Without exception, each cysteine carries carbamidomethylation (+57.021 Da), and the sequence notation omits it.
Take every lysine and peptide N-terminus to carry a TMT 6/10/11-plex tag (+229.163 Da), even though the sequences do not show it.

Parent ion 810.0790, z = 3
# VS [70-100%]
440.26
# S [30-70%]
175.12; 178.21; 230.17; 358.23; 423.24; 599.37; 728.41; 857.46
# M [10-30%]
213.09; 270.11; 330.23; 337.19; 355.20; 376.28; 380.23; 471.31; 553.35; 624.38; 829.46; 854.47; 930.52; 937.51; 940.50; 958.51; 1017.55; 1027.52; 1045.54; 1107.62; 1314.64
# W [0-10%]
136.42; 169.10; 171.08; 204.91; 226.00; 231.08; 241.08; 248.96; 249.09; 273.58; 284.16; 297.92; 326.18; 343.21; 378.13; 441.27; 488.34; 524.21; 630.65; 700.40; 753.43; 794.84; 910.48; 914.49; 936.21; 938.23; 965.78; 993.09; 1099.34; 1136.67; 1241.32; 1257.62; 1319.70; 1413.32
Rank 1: QLQEETSPDGIM[Oxidation]TEALPPAR, 99%
Mods: oxidation on M12
Formula: C100[13C]4H171N26[15N]O37S
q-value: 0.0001
Precursor neutral mass: 2427.215 Da
Residues the ladder does not order: P8-D9, I11-M12, P18-A19
Assignments: 175.12 y1, 343.21 y3, 440.26 y4, 553.35 y5, 624.38 y6, 753.43 y7, 854.47 y8, 358.23 b1, 471.31 b2, 599.37 b3, 728.41 b4, 857.46 b5, 958.51 b6, 1045.54 b7, 1257.62 b9, 1314.64 b10, 326.18 y3-17, 423.24 y4-17, 937.51 y9-64, 1107.62 y11-64, 1319.70 y13-64, 940.50 b6-18, 1027.52 b7-18, 330.23 a1, 829.46 a5, 1017.55 a7, 169.10 internal PA, 213.09 internal PD, 249.09 internal M[Oxidation]T, 270.11 internal PDG, 230.17 cleaved tag

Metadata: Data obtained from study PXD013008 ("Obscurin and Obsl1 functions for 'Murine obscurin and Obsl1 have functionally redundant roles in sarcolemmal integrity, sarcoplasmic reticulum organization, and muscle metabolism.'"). This one is from Mus musculus. Experimental condition: run type: fraction series; material: tibialis anterior muscle. For digestion, trypsin was used. Spectra from LTQ Orbitrap Elite, fragmentation method HCD.